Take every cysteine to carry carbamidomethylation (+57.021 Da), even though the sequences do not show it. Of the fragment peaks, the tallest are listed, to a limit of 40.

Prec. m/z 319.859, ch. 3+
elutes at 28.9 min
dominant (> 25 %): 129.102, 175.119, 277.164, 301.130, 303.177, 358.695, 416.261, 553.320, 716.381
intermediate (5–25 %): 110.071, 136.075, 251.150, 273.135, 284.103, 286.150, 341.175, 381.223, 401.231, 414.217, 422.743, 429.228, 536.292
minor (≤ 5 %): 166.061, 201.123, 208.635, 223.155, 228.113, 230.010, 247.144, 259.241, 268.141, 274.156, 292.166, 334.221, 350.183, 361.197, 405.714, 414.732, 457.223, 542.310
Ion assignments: imm H at 110.07, imm Y at 136.08, y1 at 175.12, y3 2+ at 208.64, HL-CO internal at 223.16, HL internal at 251.15, YH-CO internal at 273.14, y4 2+ at 277.16, y2-NH3 at 286.15, KY internal at 292.17, YH internal at 301.13, y2 at 303.18, y5-NH3 2+ at 350.18, y5 2+ at 358.70, y3 at 416.26, y6 2+ at 422.74, y4-NH3 at 536.29, b4 at 542.31, y4 at 553.32, y5 at 716.38
Best match: LKYHLQR
ID confidence: secure
PTMs: none
Elemental formula: C44H72N14O10
Calculated mass: 956.5556 Da
Explained intensity: 74%
Cleavages seen: 6 of 6
Source protein: Zinc finger protein 219 (ZNF219, Q9P2Y4)
Taxon: Homo sapiens

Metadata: Source organism: Homo sapiens. Note that fragmentation was by HCD.